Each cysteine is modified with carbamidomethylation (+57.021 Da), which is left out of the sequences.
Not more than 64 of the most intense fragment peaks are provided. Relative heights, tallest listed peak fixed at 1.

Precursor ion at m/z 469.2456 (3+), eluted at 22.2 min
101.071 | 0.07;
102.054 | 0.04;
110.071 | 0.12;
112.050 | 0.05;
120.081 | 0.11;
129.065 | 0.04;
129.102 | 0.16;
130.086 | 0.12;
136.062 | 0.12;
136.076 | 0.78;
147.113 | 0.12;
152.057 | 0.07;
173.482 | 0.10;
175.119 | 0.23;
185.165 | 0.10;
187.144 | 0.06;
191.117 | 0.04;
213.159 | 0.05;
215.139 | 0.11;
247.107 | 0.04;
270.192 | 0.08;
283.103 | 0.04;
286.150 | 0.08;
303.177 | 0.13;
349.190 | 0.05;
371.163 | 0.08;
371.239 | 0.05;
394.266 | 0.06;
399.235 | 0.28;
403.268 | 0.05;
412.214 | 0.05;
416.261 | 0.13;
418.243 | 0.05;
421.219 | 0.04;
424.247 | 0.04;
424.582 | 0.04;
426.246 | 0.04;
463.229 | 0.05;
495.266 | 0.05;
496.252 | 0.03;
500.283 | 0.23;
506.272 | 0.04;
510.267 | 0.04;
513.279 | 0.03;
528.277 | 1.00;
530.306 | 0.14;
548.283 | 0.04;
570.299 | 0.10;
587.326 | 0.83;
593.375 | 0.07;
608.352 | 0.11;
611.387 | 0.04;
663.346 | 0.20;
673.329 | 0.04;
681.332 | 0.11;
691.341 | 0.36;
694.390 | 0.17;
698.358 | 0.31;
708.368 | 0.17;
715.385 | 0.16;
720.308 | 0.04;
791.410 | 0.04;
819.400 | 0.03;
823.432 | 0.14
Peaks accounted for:
175.119: y1 +R
303.177: y2 +Q
416.261: y3 +L
530.306: y4 +N
587.326: y5 +G
715.385: y6 +Q
270.192: b2 +RL
399.235: b3 +E
528.277: b4 +E
691.341: b5 +Y
819.400: b6 +Q
286.150: y2-NH3
513.279: y4-NH3
570.299: y5-NH3
698.358: y6-NH3
191.117: b3-H2O++
510.267: b4-H2O
673.329: b5-H2O
371.239: a3
500.283: a4
663.346: a5
791.410: a6
101.071: imm Q
102.054: imm E
136.076: imm Y
Sequence: RLEEYQGNLQR - 99%
Elemental formula: C59H96N20O20 | Monoisotopic mass: 1404.7110 Da | Mass error: +2.8 ppm | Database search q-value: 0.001 | Protein match: ATP-dependent protease subunit HslV (hslV, T0C0X6) | Residues: 67-77 | Taxon: Alicyclobacillus acidoterrestris | Residues the ladder does not order: R1-L2

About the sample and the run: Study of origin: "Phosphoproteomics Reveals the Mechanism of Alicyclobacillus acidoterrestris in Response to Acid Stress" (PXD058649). The sample analysed here came from Alicyclobacillus acidoterrestris. Recorded for this sample: material: cells; medium: AAM medium. Enzymatic digestion was performed using trypsin. Instrument: Q Exactive HF (fragmentation by HCD).